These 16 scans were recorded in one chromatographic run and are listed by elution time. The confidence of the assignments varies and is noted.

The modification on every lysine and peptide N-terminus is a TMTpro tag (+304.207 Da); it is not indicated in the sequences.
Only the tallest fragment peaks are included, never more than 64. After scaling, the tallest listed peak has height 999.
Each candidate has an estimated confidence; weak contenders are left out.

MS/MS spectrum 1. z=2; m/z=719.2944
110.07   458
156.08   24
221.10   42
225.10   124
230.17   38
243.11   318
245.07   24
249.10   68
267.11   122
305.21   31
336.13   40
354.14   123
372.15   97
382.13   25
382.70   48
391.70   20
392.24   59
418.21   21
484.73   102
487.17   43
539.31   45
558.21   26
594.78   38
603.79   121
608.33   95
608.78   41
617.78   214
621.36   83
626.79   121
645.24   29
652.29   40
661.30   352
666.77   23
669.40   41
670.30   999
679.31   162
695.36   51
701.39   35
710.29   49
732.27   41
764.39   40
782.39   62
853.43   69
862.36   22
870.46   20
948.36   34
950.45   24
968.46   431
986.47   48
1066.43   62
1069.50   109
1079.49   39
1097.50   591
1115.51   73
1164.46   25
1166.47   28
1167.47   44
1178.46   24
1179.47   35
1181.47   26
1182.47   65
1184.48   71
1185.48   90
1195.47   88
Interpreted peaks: y2 243.11 | y3 372.15 | y4 487.17 | y5 558.21 | y6 645.24 | y7 732.27 | b1 392.24 | b2 539.31 | b7 1066.43 | b8 1195.47 | b9 2+ 666.77 | y2-H2O 225.10 | y3-H2O 354.14 | y9-H3PO4 948.36 | b3-H3PO4 608.33 | b4-H3PO4 695.36 | b5-H3PO4 782.39 | b5-H2O 862.36 | b6-H3PO4 853.43 | b7-H3PO4 968.46 | b8-H3PO4 1097.50 | b9-H3PO4 2+ 617.78 | parent-H3PO4 2+ 670.30 | parent-H2O 2+ 710.29 | int DE 245.07 | int EH-H2O 249.10 | int EH 267.11 | int DEH 382.13 | imm(H) 110.07 | whole tag 305.21
Proposed peptides:
#1 SFS(+79.97)SSADEHS 0.98
Formula: C50[13C]7H86N13[15N]2O26P | Error: -2.7 ppm

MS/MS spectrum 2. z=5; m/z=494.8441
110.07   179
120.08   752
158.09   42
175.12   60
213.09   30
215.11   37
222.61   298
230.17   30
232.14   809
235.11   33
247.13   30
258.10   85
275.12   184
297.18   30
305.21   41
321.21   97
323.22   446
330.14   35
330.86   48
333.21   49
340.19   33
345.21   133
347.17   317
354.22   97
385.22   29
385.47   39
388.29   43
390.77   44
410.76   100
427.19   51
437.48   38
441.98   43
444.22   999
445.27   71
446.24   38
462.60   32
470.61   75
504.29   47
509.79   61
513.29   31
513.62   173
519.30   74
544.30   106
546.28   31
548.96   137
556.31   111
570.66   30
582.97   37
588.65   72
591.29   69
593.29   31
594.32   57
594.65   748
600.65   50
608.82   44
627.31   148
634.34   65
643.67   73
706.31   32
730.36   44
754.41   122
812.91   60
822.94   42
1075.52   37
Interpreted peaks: y1 175.12 | y2 232.14 | y3 347.17 | y4 444.22 | y4 2+ 222.61 | y5 591.29 | y6 706.31 | b8 3+ 546.28 | b10 3+ 627.31 | y1-NH3 158.09 | y2-NH3 215.11 | y3-NH3 330.14 | y4-NH3 427.19 | int PD 213.09 | imm(H) 110.07 | imm(F) 120.08 | whole tag 305.21
Proposed peptides:
#1 HHKLSES(+79.97)EQDFPDGR 0.55
#2 HHKLS(+79.97)ESEQDFPDGR 0.35
Too few site-determining ions to place the modification firmly.

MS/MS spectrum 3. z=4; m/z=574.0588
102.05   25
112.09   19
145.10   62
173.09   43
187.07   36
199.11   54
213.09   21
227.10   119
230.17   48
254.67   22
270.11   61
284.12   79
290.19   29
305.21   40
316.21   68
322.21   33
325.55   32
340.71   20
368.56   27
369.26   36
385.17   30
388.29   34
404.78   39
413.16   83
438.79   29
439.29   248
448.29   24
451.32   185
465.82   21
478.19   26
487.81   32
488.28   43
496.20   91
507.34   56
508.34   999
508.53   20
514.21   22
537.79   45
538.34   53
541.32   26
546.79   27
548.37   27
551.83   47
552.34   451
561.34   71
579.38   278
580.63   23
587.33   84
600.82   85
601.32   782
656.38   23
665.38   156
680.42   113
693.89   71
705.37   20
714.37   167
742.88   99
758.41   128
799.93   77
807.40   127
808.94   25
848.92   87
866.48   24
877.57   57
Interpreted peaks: y1 451.32 | y2 508.34 | y2 2+ 254.67 | y3 579.38 | y3 2+ 290.19 | y4 680.42 | y4 2+ 340.71 | y6 866.48 | y8 2+ 546.79 | b1 2+ 369.26 | b2 2+ 404.78 | b3 2+ 488.28 | b5 2+ 601.32 | b7 2+ 714.37 | b8 2+ 742.88 | b9 2+ 807.40 | y8-H2O 2+ 537.79 | b3-H3PO4 877.57 | b3-H3PO4 2+ 439.29 | b4-H3PO4 2+ 487.81 | b5-H3PO4 2+ 552.34 | b7-H3PO4 2+ 665.38 | b7-H2O 2+ 705.37 | b8-H3PO4 2+ 693.89 | b9-H3PO4 2+ 758.41 | b10-H3PO4 2+ 808.94 | b10-H2O 2+ 848.92 | int TA-CO 145.10 | int TA 173.09 | int EG 187.07 | int PE-CO 199.11 | int PE 227.10 | int PEG 284.12 | int EPEG 413.16 | int PEGET 514.21 | imm(E) 102.05 | whole tag 305.21
Proposed peptides:
#1 KAS(+79.97)PEPEGETAGK 0.99
Formula: C78[13C]21H165N18[15N]6O34P | Error: -5.4 ppm

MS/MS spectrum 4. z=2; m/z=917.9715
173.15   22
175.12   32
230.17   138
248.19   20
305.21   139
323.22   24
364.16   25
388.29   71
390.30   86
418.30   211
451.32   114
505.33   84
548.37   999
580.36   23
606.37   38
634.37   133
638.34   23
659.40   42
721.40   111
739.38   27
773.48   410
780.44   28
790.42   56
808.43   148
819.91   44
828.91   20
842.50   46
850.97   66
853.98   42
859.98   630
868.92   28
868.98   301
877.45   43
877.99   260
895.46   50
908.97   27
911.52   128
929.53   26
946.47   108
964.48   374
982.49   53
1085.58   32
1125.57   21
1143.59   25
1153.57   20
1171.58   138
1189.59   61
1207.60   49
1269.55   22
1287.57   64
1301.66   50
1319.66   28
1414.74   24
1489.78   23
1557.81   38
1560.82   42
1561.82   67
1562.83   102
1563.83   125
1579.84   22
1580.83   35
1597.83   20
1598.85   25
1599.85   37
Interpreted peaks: y1 451.32 | y2 548.37 | y4 773.48 | b1 418.30 | b2 505.33 | b3 634.37 | b4 721.40 | b5 808.43 | b6 895.46 | b9 1287.57 | y3-NH3 659.40 | y5-H3PO4 842.50 | y6-H3PO4 929.53 | y10-H3PO4 1319.66 | b5-H2O 790.42 | b6-H2O 877.45 | b7-H3PO4 964.48 | b9-H3PO4 1189.59 | b9-H2O 1269.55 | a1 390.30 | a3 606.37 | a5 780.44 | parent-H3PO4 2+ 868.98 | parent-H2O 2+ 908.97 | whole tag 305.21
Proposed peptides:
#1 LSESSSS(+79.97)PQPK 0.99
Formula: C63[13C]14H130N15[15N]4O29P | Error: -4.7 ppm

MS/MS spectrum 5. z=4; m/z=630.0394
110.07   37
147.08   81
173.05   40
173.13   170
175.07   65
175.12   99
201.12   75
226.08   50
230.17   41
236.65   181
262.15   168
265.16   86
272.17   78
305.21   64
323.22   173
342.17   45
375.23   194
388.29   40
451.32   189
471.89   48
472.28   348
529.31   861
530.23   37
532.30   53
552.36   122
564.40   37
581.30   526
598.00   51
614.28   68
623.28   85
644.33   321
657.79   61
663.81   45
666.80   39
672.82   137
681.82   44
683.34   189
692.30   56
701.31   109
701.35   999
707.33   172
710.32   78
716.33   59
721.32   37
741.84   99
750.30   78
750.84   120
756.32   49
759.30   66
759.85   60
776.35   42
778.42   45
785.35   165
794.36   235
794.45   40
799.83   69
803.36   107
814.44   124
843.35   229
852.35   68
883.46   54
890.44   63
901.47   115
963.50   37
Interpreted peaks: y1 175.12 | y2 262.15 | y3 375.23 | y4 472.28 | y4 2+ 236.65 | y5 529.31 | y5 2+ 265.16 | y6 644.33 | y7 701.35 | y8 814.44 | y9 901.47 | b12 2+ 759.30 | b14 2+ 852.35 | y7-H2O 683.34 | y7-H2O 2+ 342.17 | y9-H2O 883.46 | b11-H3PO4 2+ 666.80 | b12-H3PO4 2+ 710.32 | b12-H2O 2+ 750.30 | b13-H3PO4 2+ 759.85 | b13-H2O 2+ 799.83 | b14-H3PO4 2+ 803.36 | b14-H2O 2+ 843.35 | int SS-CO 147.08 | int GD 173.05 | int SL-CO 173.13 | int SS 175.07 | int SL 201.12 | imm(H) 110.07 | whole tag 305.21
Proposed peptides:
#1 SSSGS(+79.97)EHSTEGSVSLGDGPLSR 0.20
#2 SSSGSEHS(+79.97)TEGSVSLGDGPLSR 0.20
#3 SS(+79.97)SGSEHSTEGSVSLGDGPLSR 0.20
#4 SSS(+79.97)GSEHSTEGSVSLGDGPLSR 0.15
Too few site-determining ions to place the modification firmly.

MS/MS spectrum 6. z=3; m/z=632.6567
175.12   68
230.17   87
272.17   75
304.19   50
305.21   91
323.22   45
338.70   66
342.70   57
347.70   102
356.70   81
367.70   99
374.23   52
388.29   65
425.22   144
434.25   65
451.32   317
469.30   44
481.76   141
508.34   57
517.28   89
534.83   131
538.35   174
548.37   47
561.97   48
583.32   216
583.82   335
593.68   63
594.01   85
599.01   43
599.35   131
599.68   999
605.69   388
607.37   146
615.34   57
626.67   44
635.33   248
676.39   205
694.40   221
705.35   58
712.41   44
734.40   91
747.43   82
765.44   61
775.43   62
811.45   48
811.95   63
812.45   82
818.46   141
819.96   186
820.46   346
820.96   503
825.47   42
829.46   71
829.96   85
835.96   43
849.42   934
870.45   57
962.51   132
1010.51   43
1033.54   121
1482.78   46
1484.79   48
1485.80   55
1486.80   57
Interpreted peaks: y1 451.32 | y2 538.35 | y3 705.35 | b1 434.25 | b3 635.33 | b4 734.40 | b5 849.42 | b6 962.51 | b7 1033.54 | y3-H3PO4 607.37 | y3-H3PO4 2+ 304.19 | y4-H3PO4 694.40 | y4-H3PO4 2+ 347.70 | y5-H3PO4 765.44 | whole tag 305.21
Proposed peptides:
#1 ESNVDIAASS(+79.97)SK 0.98
Formula: C64[13C]14H133N16[15N]4O31P | Error: -2.7 ppm

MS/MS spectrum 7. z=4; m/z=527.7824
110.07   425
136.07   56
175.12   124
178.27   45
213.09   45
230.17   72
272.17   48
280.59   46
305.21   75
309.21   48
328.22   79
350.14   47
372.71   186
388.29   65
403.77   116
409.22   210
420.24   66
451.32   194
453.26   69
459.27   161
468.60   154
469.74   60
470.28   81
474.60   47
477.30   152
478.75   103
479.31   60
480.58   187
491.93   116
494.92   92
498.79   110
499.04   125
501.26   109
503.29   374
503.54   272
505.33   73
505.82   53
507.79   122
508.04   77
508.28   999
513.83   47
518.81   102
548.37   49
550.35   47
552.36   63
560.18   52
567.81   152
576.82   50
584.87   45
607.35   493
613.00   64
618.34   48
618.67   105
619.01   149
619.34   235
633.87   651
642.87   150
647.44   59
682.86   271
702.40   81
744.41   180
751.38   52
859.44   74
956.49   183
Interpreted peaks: y1 175.12 | y3 409.22 | y4 508.28 | y5 607.35 | y6 744.41 | y6 2+ 372.71 | y7 859.44 | y8 956.49 | y8 2+ 478.75 | b4 2+ 576.82 | b6 2+ 682.86 | b7 2+ 751.38 | b7 3+ 501.26 | y8-H2O 2+ 469.74 | b2-H3PO4 2+ 403.77 | b3-H3PO4 2+ 477.30 | b4-H2O 2+ 567.81 | b6-H3PO4 2+ 633.87 | b7-H3PO4 2+ 702.40 | parent-H3PO4 4+ 503.29 | int PD 213.09 | int PDH 350.14 | imm(H) 110.07 | imm(Y) 136.07 | whole tag 305.21 | parent-H3PO4 4+ isotope 503.54
Proposed peptides:
#1 KS(+79.97)FTPDHVVYAR 0.95
Formula: C81[13C]14H149N20[15N]4O27P | Error: -5.1 ppm

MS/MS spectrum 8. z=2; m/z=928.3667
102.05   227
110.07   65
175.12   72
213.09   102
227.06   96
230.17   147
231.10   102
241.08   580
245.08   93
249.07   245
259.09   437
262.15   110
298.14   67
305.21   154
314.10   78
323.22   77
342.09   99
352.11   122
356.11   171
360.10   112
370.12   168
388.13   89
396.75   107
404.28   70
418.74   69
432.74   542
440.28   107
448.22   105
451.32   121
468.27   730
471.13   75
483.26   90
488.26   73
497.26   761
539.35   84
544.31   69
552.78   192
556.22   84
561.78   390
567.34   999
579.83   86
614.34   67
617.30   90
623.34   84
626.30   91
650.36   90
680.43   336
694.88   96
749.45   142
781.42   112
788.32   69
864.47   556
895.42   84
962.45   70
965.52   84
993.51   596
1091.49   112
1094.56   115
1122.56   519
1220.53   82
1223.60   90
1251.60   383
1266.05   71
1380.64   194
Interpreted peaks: y2 249.07 | b1 468.27 | b2 567.34 | b3 680.43 | b5 962.45 | b6 1091.49 | b7 1220.53 | y3-H2O 360.10 | b4-H3PO4 749.45 | b5-H3PO4 864.47 | b6-H3PO4 993.51 | b7-H3PO4 1122.56 | b8-H3PO4 1251.60 | b9-H3PO4 1380.64 | a1 440.28 | a2 539.35 | int DE-H2O 227.06 | int EE-CO 231.10 | int EE-H2O 241.08 | int DE 245.08 | int EE 259.09 | int EEE-H2O 370.12 | int EEE 388.13 | imm(E) 102.05 | whole tag 305.21
Proposed peptides:
#1 YVIS(+79.97)DEEEEEDD 0.99
Formula: C68[13C]7H112N13[15N]2O37P | Error: -3.7 ppm

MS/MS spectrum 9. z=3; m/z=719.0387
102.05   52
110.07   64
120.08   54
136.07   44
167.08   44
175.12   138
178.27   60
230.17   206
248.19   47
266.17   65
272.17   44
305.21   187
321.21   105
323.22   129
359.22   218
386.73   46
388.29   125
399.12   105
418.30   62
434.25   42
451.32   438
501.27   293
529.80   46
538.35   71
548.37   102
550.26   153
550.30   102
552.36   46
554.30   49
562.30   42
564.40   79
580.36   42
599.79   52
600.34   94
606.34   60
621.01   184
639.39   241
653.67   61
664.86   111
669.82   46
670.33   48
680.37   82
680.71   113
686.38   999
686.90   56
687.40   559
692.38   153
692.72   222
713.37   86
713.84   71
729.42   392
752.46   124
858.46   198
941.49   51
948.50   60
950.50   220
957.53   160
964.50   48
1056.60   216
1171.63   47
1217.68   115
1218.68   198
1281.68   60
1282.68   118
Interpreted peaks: y1 175.12 | y7 729.42 | y8 858.46 | y9 957.53 | y10 1056.60 | y11 1171.63 | b6 2+ 550.26 | b7 2+ 599.79 | b9 2+ 713.84 | b4-H3PO4 2+ 386.73 | b6-H3PO4 2+ 501.27 | b8-H3PO4 2+ 600.34 | b9-H3PO4 2+ 664.86 | parent-H3PO4 3+ 686.38 | parent-NH3 3+ 713.37 | imm(E) 102.05 | whole tag 305.21
Proposed peptides:
#1 RIS(+79.97)ENDVVEPSSVALR 0.80

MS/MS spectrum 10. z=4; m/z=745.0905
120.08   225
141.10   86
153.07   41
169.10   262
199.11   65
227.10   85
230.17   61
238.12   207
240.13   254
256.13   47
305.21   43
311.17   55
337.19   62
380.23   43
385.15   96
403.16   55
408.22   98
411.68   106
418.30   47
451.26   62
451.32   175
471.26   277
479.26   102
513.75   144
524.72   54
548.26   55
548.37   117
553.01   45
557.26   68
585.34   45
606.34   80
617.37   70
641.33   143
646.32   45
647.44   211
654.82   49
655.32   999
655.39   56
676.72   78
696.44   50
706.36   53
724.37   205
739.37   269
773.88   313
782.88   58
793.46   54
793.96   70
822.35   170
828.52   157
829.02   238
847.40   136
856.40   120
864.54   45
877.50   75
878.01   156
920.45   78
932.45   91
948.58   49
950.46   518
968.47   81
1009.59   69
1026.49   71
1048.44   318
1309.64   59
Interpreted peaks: y5 471.26 | y8 822.35 | y8 2+ 411.68 | y10 1048.44 | y10 2+ 524.72 | b6 1026.49 | b6 2+ 513.75 | b7 2+ 557.26 | b9 1309.64 | b9 2+ 655.32 | b11 2+ 739.37 | b12 2+ 782.88 | b13 2+ 856.40 | y8-H3PO4 724.37 | y8-NH3 2+ 403.16 | y10-H3PO4 950.46 | b3-H3PO4 617.37 | b7-H2O 2+ 548.26 | b9-H3PO4 2+ 606.34 | b9-H2O 2+ 646.32 | b12-H2O 2+ 773.88 | b13-H2O 2+ 847.40 | int PA-CO 141.10 | int PA 169.10 | int PE-CO 199.11 | int PE 227.10 | int PAS-H2O 238.12 | int PAS 256.13 | imm(F) 120.08 | whole tag 305.21
Proposed peptides:
#1 SRS(+79.97)PVDSPVPASM(+15.99)FAPEPSS(+79.97)PGAAR 0.70
#2 SRS(+79.97)PVDSPVPASM(+15.99)FAPEPS(+79.97)SPGAAR 0.10
#3 S(+79.97)RSPVDSPVPASM(+15.99)FAPEPSS(+79.97)PGAAR 0.10
Too few site-determining ions to place the modification firmly.

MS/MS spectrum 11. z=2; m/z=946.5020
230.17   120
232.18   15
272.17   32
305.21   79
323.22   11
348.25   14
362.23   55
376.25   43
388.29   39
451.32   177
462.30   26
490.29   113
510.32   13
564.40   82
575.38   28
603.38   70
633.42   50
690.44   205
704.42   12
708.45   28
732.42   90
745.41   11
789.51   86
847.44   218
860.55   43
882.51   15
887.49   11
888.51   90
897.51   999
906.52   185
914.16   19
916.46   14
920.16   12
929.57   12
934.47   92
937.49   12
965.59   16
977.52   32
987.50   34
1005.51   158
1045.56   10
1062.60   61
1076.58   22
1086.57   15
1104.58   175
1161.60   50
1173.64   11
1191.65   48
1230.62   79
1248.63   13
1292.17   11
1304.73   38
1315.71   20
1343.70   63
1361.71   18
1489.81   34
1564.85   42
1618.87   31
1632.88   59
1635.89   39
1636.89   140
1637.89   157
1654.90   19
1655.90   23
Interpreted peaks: y1 451.32 | y2 564.40 | y5 887.49 | y7 1045.56 | b1 362.23 | b2 490.29 | b3 603.38 | b4 732.42 | b5 847.44 | b6 934.47 | b7 1005.51 | b8 1104.58 | b9 1161.60 | y3-H3PO4 633.42 | y4-H3PO4 690.44 | y5-H3PO4 789.51 | y6-H3PO4 860.55 | y8-H3PO4 1062.60 | y9-H3PO4 1191.65 | y10-H3PO4 1304.73 | b6-H2O 916.46 | b7-H2O 987.50 | b8-H2O 1086.57 | b10-H3PO4 1230.62 | b11-H3PO4 1343.70 | a2 462.30 | a3 575.38 | a4 704.42 | a7 977.52 | a8 1076.58 | parent-H3PO4 2+ 897.51 | parent-H2O 2+ 937.49 | whole tag 305.21
Proposed peptides:
#1 GQLEDSAVGS(+79.97)LK 0.99
Formula: C66[13C]14H137N16[15N]4O29P | Error: -2.9 ppm

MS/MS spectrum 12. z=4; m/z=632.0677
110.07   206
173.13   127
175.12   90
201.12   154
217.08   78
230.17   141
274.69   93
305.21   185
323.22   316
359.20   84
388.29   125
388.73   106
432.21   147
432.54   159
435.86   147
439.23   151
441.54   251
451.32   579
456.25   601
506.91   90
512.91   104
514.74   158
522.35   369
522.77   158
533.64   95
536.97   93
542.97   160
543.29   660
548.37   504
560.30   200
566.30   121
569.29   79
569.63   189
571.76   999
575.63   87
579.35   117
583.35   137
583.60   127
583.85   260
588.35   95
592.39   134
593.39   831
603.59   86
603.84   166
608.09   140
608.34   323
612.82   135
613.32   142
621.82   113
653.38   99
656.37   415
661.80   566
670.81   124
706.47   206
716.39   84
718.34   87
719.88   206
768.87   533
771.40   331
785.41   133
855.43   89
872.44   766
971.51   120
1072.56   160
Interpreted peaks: y1 175.12 | y3 359.20 | y4 456.25 | y5 543.29 | y6 656.37 | y7 771.40 | y8 872.44 | y9 971.51 | y10 1072.56 | b6 2+ 514.74 | b7 2+ 571.76 | b9 2+ 670.81 | y4-NH3 439.23 | b7-H3PO4 2+ 522.77 | b9-H3PO4 2+ 621.82 | b9-H2O 2+ 661.80 | b10-H2O 2+ 718.34 | b11-H2O 2+ 768.87 | int TV-CO 173.13 | int TV 201.12 | int TD 217.08 | whole tag 305.21
Proposed peptides:
#1 RGS(+79.97)DIDNPTLTVTDISPPSR 0.90
Formula: C97[13C]7H175N28[15N]2O40P | Error: -3.1 ppm

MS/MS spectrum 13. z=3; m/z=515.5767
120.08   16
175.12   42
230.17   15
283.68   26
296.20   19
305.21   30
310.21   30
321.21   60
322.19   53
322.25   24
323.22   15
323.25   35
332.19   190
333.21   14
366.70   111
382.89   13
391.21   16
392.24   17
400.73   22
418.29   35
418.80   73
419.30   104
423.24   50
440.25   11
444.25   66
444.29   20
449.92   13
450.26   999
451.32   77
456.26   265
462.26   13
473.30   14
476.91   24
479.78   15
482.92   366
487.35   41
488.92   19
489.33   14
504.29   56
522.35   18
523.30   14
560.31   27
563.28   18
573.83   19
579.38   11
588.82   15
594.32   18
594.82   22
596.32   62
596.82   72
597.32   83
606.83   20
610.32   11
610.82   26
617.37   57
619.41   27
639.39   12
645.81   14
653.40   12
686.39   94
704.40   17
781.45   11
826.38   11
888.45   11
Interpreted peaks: y1 175.12 | y2 322.19 | b3 2+ 332.19 | y3-H3PO4 391.21 | y4-H3PO4 504.29 | y5-H3PO4 617.37 | b4-H3PO4 2+ 366.70 | b5-H3PO4 2+ 423.24 | b6-H3PO4 2+ 479.78 | b7-H3PO4 2+ 563.28 | parent-H3PO4 3+ 482.92 | imm(F) 120.08 | whole tag 305.21
Proposed peptides:
#1 RSDS(+79.97)LLS(+79.97)FR 0.80
#2 RS(+79.97)DSLLS(+79.97)FR 0.15
Too few site-determining ions to place the modification firmly.

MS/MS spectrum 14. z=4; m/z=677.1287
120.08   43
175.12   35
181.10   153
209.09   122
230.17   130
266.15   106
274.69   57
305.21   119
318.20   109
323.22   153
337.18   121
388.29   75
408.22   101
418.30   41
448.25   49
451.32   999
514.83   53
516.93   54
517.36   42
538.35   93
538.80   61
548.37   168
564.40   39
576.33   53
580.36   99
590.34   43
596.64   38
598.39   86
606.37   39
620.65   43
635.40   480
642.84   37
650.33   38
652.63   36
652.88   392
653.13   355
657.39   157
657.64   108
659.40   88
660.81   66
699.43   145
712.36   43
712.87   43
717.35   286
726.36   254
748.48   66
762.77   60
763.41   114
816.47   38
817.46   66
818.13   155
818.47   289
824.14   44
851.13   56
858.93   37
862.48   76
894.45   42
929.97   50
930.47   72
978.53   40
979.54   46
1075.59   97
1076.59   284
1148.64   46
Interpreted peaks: y1 451.32 | y2 538.35 | y3 635.40 | y3 2+ 318.20 | y4 748.48 | b11 2+ 726.36 | b14 2+ 858.93 | b15 2+ 894.45 | b16 2+ 929.97 | b10-H2O 2+ 660.81 | b11-H2O 2+ 717.35 | parent-H3PO4 4+ 652.63 | int PPA 266.15 | int PPAA 337.18 | int PPAAA 408.22 | whole tag 305.21 | b16 2+ isotope 930.47
Proposed peptides:
#1 ERSPAAS(+79.97)APSLPPAAAVLPSK 0.35
#2 ERSPAASAPS(+79.97)LPPAAAVLPSK 0.20
#3 ERS(+79.97)PAASAPSLPPAAAVLPSK 0.15
Too few site-determining ions to place the modification firmly.

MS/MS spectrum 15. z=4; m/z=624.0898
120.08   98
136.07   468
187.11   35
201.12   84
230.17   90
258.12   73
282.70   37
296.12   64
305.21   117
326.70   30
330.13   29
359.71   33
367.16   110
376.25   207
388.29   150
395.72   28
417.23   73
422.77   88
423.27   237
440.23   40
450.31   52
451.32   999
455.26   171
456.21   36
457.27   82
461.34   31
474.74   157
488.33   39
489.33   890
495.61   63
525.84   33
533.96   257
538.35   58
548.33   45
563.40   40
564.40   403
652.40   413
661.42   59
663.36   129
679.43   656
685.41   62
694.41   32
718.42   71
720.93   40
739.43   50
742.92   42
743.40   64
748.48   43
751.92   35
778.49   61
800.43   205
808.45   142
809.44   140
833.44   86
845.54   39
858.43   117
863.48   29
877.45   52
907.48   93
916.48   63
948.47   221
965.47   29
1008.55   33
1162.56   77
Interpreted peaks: y1 451.32 | y2 564.40 | y2 2+ 282.70 | y3 679.43 | y4 778.49 | y6 1008.55 | y7 2+ 720.93 | b1 376.25 | b2 489.33 | b3 652.40 | b4 739.43 | b7 2+ 743.40 | b9 2+ 858.43 | b11 2+ 965.47 | y3-H2O 661.42 | b5-H3PO4 808.45 | b7-H3PO4 2+ 694.41 | b8-H3PO4 2+ 751.92 | b9-H3PO4 2+ 809.44 | b11-H3PO4 2+ 916.48 | a2 461.34 | int DDV 330.13 | int KD 548.33 | int KDD 663.36 | imm(F) 120.08 | imm(Y) 136.07 | whole tag 305.21
Proposed peptides:
#1 AIYSS(+79.97)FKDDVDLK 0.95
Formula: C92[13C]21H181N18[15N]6O35P | Error: -3.4 ppm

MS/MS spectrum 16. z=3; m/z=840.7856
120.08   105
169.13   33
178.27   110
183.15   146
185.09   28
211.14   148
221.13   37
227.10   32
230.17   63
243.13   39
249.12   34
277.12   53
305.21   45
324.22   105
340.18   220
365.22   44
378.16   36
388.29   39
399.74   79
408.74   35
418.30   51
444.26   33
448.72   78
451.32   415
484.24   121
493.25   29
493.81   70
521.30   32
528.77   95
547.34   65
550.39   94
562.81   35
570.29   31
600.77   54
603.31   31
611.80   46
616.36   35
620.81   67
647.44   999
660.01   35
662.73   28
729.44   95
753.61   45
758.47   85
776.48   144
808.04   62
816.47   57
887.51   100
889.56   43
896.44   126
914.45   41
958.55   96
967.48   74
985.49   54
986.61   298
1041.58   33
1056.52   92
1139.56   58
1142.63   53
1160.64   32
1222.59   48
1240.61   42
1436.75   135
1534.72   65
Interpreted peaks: y1 451.32 | y2 550.39 | y3 647.44 | y3 2+ 324.22 | y4 776.48 | y5 889.56 | y6 986.61 | y6 2+ 493.81 | b1 418.30 | b2 547.34 | b5 914.45 | b6 985.49 | b7 1056.52 | b11 1534.72 | y4-H2O 758.47 | b3-H3PO4 616.36 | b4-H3PO4 729.44 | b5-H3PO4 816.47 | b5-H2O 896.44 | b6-H3PO4 887.51 | b6-H2O 967.48 | b7-H3PO4 958.55 | b8-H2O 1139.56 | b9-H3PO4 1160.64 | b9-H2O 1240.61 | b11-H3PO4 1436.75 | int PL-CO 183.15 | int PL 211.14 | int TF-CO 221.13 | int EP 227.10 | int LE 243.13 | int TF 249.12 | int FE 277.12 | int EPL 340.18 | int TFE 378.16 | imm(F) 120.08 | whole tag 305.21
Proposed peptides:
#1 LES(+79.97)LSAATTFEPLEPVK 0.99
Formula: C99[13C]14H185N20[15N]4O37P | Error: -2.8 ppm

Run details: Sample details: fraction: 5. Proteins were subjected to digestion with trypsin. Fragmentation = HCD.